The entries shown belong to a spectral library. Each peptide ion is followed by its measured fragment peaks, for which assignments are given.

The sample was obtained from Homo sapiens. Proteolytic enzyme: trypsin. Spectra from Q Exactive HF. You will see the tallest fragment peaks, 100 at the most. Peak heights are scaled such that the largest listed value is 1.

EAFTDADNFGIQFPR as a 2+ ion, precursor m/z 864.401
143.1180 ... 0.13; 147.1122 ... 0.32; 155.0809 ... 0.21; 159.0764 ... 0.10; 159.0914 ... 0.16
167.0825 ... 0.10; 173.0916 ... 0.45 a2; 175.1176 ... 0.35 y1; 183.0748 ... 0.32 b2-H2O; 197.1264 ... 0.11
199.0716 ... 0.20 int TD-H2O; 199.1832 ... 0.12; 201.0863 ... 0.76 b2; 201.1223 ... 0.17; 212.1021 ... 0.21
217.0818 ... 0.17 int TD; 221.1266 ... 0.29; 227.1774 ... 0.14; 231.1126 ... 0.14 int FT-H2O; 232.5066 ... 0.10
249.1243 ... 0.21 int FT; 255.1441 ... 0.17 y2-NH3; 255.4550 ... 0.09; 272.1729 ... 0.81 y2; 279.1329 ... 0.47
302.1479 ... 0.14; 304.2161 ... 0.12; 330.1453 ... 0.26 b3-H2O; 337.2104 ... 0.11; 342.1220 ... 0.09
343.3343 ... 0.11; 348.1575 ... 0.12 b3; 355.2291 ... 0.12; 364.1464 ... 0.14; 402.2166 ... 0.09 y3-NH3
413.1806 ... 0.27; 419.2421 ... 0.48 y3; 431.1922 ... 0.17 b4-H2O; 435.1889 ... 0.11 int AFTD; 456.1669 ... 0.13
504.8612 ... 0.10; 518.1838 ... 0.11; 547.3005 ... 0.45 y4; 660.3906 ... 0.16 y5; 717.4077 ... 1.00 y6
718.3979 ... 0.29; 839.4869 ... 0.14; 901.7803 ... 0.11; 978.5278 ... 0.73 y8; 980.5012 ... 0.14
1076.5273 ... 0.17 y9-NH3; 1093.5188 ... 0.59; 1164.5776 ... 0.61 y10; 1165.5552 ... 0.40; 1279.6023 ... 0.71 y11
1280.5857 ... 0.35; 1380.6272 ... 0.27 y12; 1381.6740 ... 0.34
Assignment confidence: high

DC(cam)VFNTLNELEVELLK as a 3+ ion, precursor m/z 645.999
147.1132 ... 0.48 y1; 159.0770 ... 0.12; 171.1140 ... 0.10; 175.1185 ... 0.34; 183.1127 ... 0.20
187.1462 ... 0.17 y3^2+; 197.1301 ... 0.17; 199.0724 ... 0.10; 199.1810 ... 0.14; 201.1230 ... 0.24
210.1512 ... 0.39; 211.1084 ... 0.12; 213.0877 ... 0.14; 215.1400 ... 0.27; 216.0977 ... 0.49
219.1503 ... 0.13; 221.1275 ... 0.13; 226.0834 ... 0.16; 227.1747 ... 0.20; 228.1332 ... 0.11
228.1591 ... 0.10; 229.1207 ... 0.35; 233.1675 ... 0.50; 243.1321 ... 0.39; 244.0927 ... 0.42
246.1267 ... 0.31; 247.1451 ... 0.11; 248.0693 ... 0.12 a2; 249.1211 ... 0.14; 258.1460 ... 0.12
259.0386 ... 0.11; 260.1971 ... 0.40 y2; 262.1177 ... 0.21; 266.1259 ... 0.10; 274.1256 ... 0.14
276.0650 ... 1.00 b2; 284.1249 ... 0.88; 310.1393 ... 0.24; 312.1547 ... 0.13; 330.1788 ... 0.10
336.2303 ... 0.14; 337.2118 ... 0.14; 340.1480 ... 0.29; 342.2057 ... 0.35 int LEV; 345.1592 ... 0.17 int FNT-H2O
346.1455 ... 0.14; 357.1794 ... 0.26 int LNE; 358.1648 ... 0.37; 360.1534 ... 0.11; 363.1658 ... 0.30 int FNT
373.2815 ... 0.45 y3; 375.1304 ... 0.73 b3; 376.1385 ... 0.15; 403.1636 ... 0.12; 412.2284 ... 0.17
421.1844 ... 0.14; 423.2350 ... 0.30; 425.2401 ... 0.14; 453.2339 ... 0.15; 469.1994 ... 0.11
471.2474 ... 0.29 int ELEV; 483.2652 ... 0.29; 486.2192 ... 0.15 int NELE; 502.3297 ... 0.37 y4; 522.1972 ... 0.20 b4
522.2997 ... 0.19; 548.2501 ... 0.15; 584.3298 ... 0.13; 586.3064 ... 0.43; 587.2974 ... 0.11
596.3528 ... 0.13; 601.3882 ... 0.57 y5; 602.4008 ... 0.18; 636.2485 ... 0.11 b5; 651.3285 ... 0.29
679.3411 ... 0.33; 697.3203 ... 0.14; 709.4333 ... 0.10; 712.4241 ... 0.11 y6-H2O; 714.3260 ... 0.13
715.3519 ... 0.46; 716.3385 ... 0.12; 719.2824 ... 0.22 b6-H2O; 730.4359 ... 0.80 y6; 737.2863 ... 0.44 b6
778.4160 ... 0.21; 814.4080 ... 0.52; 843.5299 ... 0.54 y7; 885.4472 ... 0.44; 889.4426 ... 0.14
907.4586 ... 0.24; 911.4905 ... 0.36; 972.5820 ... 0.23; 973.5559 ... 0.11; 1024.5801 ... 0.12
1032.5081 ... 0.26; 1069.5895 ... 0.10 y9-NH3; 1086.6144 ... 0.53 y9; 1161.5521 ... 0.24; 1162.5332 ... 0.11
Assignment confidence: very high

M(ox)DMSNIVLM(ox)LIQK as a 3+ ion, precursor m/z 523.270
147.1123 ... 0.27 y1; 173.1276 ... 0.31; 180.1018 ... 0.24; 185.1664 ... 0.37; 209.6991 ... 0.28
209.7252 ... 0.37; 210.1503 ... 1.00; 227.1739 ... 0.22 int LI; 228.1583 ... 0.29; 242.1502 ... 0.29 int IQ
258.1451 ... 0.51 y2-NH3; 261.1266 ... 0.27 int LM(ox); 263.0714 ... 0.46 b2; 275.1701 ... 0.44 y2; 337.2106 ... 0.34
374.2107 ... 0.35 int LM(ox)L; 388.2615 ... 0.28; 394.1076 ... 0.44 b3; 394.1748 ... 0.43; 501.3369 ... 0.27 y4
595.1802 ... 0.33 b5; 610.3640 ... 0.27; 632.2004 ... 0.23; 648.3714 ... 0.28 y5; 697.4562 ... 0.31 y6-CH4SO
708.2762 ... 0.55 b6; 709.2889 ... 0.26; 745.4704 ... 0.26; 761.4523 ... 0.82 y6
Assignment confidence: high
Could also be: MDM(ox)SNIVLM(ox)LIQK	very low

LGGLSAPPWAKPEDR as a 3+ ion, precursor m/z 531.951
141.0656 ... 0.11; 141.1016 ... 0.13; 143.1181 ... 0.26 a2; 147.1123 ... 0.16; 159.0915 ... 0.11 W immonium
167.0826 ... 0.09; 169.0965 ... 0.09; 171.1135 ... 0.28 b2; 173.1275 ... 0.08; 175.1195 ... 0.55 y1
183.1121 ... 0.06; 185.1637 ... 0.09; 187.1071 ... 0.07; 189.0896 ... 0.07; 200.1402 ... 0.14 a3
201.1223 ... 0.23; 209.6209 ... 0.19; 212.1022 ... 0.18; 217.0819 ... 0.09; 219.1492 ... 0.64
226.1191 ... 0.06; 228.1323 ... 0.39 b3; 229.0971 ... 0.10; 237.1373 ... 0.08; 240.1365 ... 0.10
247.1442 ... 0.10; 248.1523 ... 0.09; 253.1655 ... 0.08; 254.5286 ... 0.06; 288.2014 ... 0.81
290.1442 ... 0.14 y2; 304.2219 ... 0.08; 305.2154 ... 0.13; 313.2219 ... 0.10; 315.1646 ... 0.07 int GGLS
326.1451 ... 0.11; 362.1707 ... 0.12; 390.3059 ... 0.20; 418.2935 ... 0.47; 451.2298 ... 0.13 y7^2+
451.3224 ... 0.20; 487.3010 ... 0.09; 499.7503 ... 0.25 y8^2+; 500.2663 ... 0.17; 513.7311 ... 0.07
516.2398 ... 0.25 y4; 548.2766 ... 1.00 y9^2+; 548.7868 ... 0.43; 576.3152 ... 0.07; 581.3224 ... 0.08
584.2974 ... 0.06; 603.3520 ... 0.14; 614.3160 ... 0.09; 615.3306 ... 0.19; 644.3324 ... 0.12 y5
647.4343 ... 0.81; 702.4052 ... 0.14; 715.3698 ... 0.18 y6; 751.3820 ... 0.09; 752.3777 ... 0.12
753.3755 ... 0.13; 754.3975 ... 0.07; 817.4550 ... 0.77; 851.4399 ... 0.11; 852.4808 ... 0.08
901.4321 ... 0.14 y7; 903.6147 ... 0.14; 904.5776 ... 0.14; 921.4250 ... 0.07; 922.4766 ... 0.10
998.5179 ... 0.32 y8; 999.4910 ... 0.15; 1095.5382 ... 0.33 y9; 1096.5549 ... 0.15; 1138.9830 ... 0.08
1151.6299 ... 0.08
Assignment confidence: very high

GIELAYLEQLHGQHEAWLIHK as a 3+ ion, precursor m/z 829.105
143.1185 ... 0.86 a2; 147.1122 ... 0.14 y1; 156.0766 ... 0.11; 159.0914 ... 0.20 W immonium; 169.1342 ... 0.11
171.1136 ... 0.55 b2; 175.1178 ... 0.42; 185.1636 ... 0.11; 197.1293 ... 0.10; 199.1802 ... 0.11
209.7381 ... 0.14; 209.7577 ... 0.07; 214.1189 ... 0.14; 215.1382 ... 0.14; 219.1502 ... 0.90
221.1269 ... 0.42; 227.1738 ... 0.08; 242.1500 ... 0.11; 243.1318 ... 0.14; 247.1441 ... 0.17
249.0948 ... 0.07; 249.1250 ... 1.00; 250.1233 ... 0.18; 251.1497 ... 0.10; 261.1265 ... 0.06
261.1582 ... 0.06; 266.1574 ... 0.21; 284.1702 ... 0.30 y2; 285.1541 ... 0.06; 286.1490 ... 0.07
288.2018 ... 0.07; 299.1378 ... 0.06; 300.1563 ... 0.31 b3; 311.1732 ... 0.08; 362.1631 ... 0.07
362.2098 ... 0.74; 363.2084 ... 0.14; 369.1803 ... 0.07; 371.1909 ... 0.13; 381.2226 ... 0.07
397.1480 ... 0.07; 397.2585 ... 0.10 y3; 413.2347 ... 0.10 b4; 425.2589 ... 0.28; 433.1691 ... 0.06
446.2748 ... 0.42; 461.2707 ... 0.09; 484.2783 ... 0.07 b5; 510.3358 ... 0.07 y4; 534.2606 ... 0.06
542.9814 ... 0.07; 561.2933 ... 0.25; 562.3049 ... 0.11; 578.7432 ... 0.06; 599.2843 ... 0.09
619.3308 ... 0.10; 660.3761 ... 0.35; 669.3331 ... 0.11; 678.3446 ... 0.07 y11^2+; 678.8379 ... 0.08
683.3212 ... 0.07; 684.3385 ... 0.06; 798.3762 ... 0.10; 823.4391 ... 0.39 prec-NH3^3+; 824.4202 ... 0.18
825.4374 ... 0.06; 838.8867 ... 0.10; 878.4103 ... 0.09; 912.4309 ... 0.57; 913.4017 ... 0.23
919.9852 ... 0.11 y15^2+; 920.4647 ... 0.09; 942.4005 ... 0.17; 986.5110 ... 0.26; 987.4916 ... 0.21
1001.4946 ... 0.09; 1002.0050 ... 0.14; 1011.4728 ... 0.54; 1037.5463 ... 0.16; 1072.5199 ... 0.09
1087.4910 ... 0.08; 1100.5548 ... 0.42; 1101.5347 ... 0.33; 1124.5568 ... 0.09; 1170.4824 ... 0.09
1188.5258 ... 0.15; 1197.5597 ... 0.93; 1198.5828 ... 0.64; 1199.5529 ... 0.12; 1218.6404 ... 0.11 y10
1279.6025 ... 0.08; 1296.6385 ... 0.49; 1355.6967 ... 0.16 y11; 1356.6615 ... 0.08; 1409.7109 ... 0.08
1468.7694 ... 0.09 y12; 1469.7366 ... 0.09; 1539.6925 ... 0.07; 1555.7695 ... 0.10; 1789.8210 ... 0.09
Assignment confidence: very high

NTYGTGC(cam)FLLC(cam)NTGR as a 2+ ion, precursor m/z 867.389
143.0814 ... 0.24; 171.0750 ... 0.21; 175.1177 ... 0.24 y1; 188.1036 ... 0.48 a2; 198.0872 ... 0.43 b2-H2O
216.0968 ... 0.69 b2; 232.1381 ... 0.17 y2; 237.1217 ... 0.14; 304.1252 ... 0.09; 321.5168 ... 0.08
333.1534 ... 0.15; 333.1926 ... 0.12 y3; 334.1412 ... 0.14; 343.1433 ... 0.10; 350.8930 ... 0.09
361.1519 ... 0.24 b3-H2O; 379.1620 ... 0.14 b3; 435.1404 ... 0.09; 447.2339 ... 0.34 y4; 590.2396 ... 0.10 y5-NH3
607.2538 ... 0.77 y5; 608.2654 ... 0.26; 620.9556 ... 0.09; 669.7983 ... 0.08 y12-NH3^2+; 673.9856 ... 0.08
710.2835 ... 0.08; 720.3458 ... 0.75 y6; 833.4355 ... 0.55 y7; 834.4196 ... 0.18; 980.5063 ... 0.61 y8
981.4911 ... 0.24; 1140.5112 ... 0.36 y9; 1141.5454 ... 0.18; 1197.5608 ... 1.00 y10; 1198.5278 ... 0.52
1298.5795 ... 0.36 y11; 1337.6106 ... 0.18 y12-H2O; 1355.5920 ... 0.91; 1356.6133 ... 0.73; 1518.6420 ... 0.29
Assignment confidence: very high